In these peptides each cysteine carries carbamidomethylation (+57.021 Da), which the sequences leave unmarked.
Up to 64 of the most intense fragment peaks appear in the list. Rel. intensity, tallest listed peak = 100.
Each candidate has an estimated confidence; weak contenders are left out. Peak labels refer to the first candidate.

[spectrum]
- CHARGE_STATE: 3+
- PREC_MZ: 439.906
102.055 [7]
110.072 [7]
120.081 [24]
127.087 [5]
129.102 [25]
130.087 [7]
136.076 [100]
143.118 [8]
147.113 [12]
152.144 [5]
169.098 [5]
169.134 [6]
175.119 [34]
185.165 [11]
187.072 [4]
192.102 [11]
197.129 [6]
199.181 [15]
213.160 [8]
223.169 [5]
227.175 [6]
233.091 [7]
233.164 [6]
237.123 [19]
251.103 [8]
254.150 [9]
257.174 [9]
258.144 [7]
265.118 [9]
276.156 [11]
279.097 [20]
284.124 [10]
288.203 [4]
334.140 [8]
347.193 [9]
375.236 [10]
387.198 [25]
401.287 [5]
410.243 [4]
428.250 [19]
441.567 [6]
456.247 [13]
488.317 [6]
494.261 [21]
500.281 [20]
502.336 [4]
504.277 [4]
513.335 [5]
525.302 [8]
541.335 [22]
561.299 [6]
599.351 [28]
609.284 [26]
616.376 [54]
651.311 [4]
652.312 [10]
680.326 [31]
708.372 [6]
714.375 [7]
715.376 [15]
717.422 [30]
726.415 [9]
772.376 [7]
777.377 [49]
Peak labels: 102.055 = E immonium; 120.081 = F immonium; 129.102 = y1-H2O; 130.087 = y1-NH3; 147.113 = y1; 258.144 = y2-H2O; 276.156 = y2; 284.124 = internal PAD; 334.140 = internal ADF; 347.193 = y3; 410.243 = b4-H2O; 428.250 = b4; 494.261 = y4; 541.335 = b5; 609.284 = y5; 680.326 = y6; 777.377 = y7
Plausible peptides:
  LKGELPADFAEK: 0.99
Molecular formula: C60H96N14O19 | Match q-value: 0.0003 | Observed mass: 1316.696 Da | Order taken from the database: L1-E4

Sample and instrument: The sample is from Pseudomonas aeruginosa BWHPSA046. Experimental condition: strain: PAO1; material: total cell lysate; extract: streptavidin enrichment of desthiobiotin-clicked proteins. The protease used was trypsin. Acquisition instrument: Q Exactive Plus. Note that fragments of known charge are reported as if singly charged.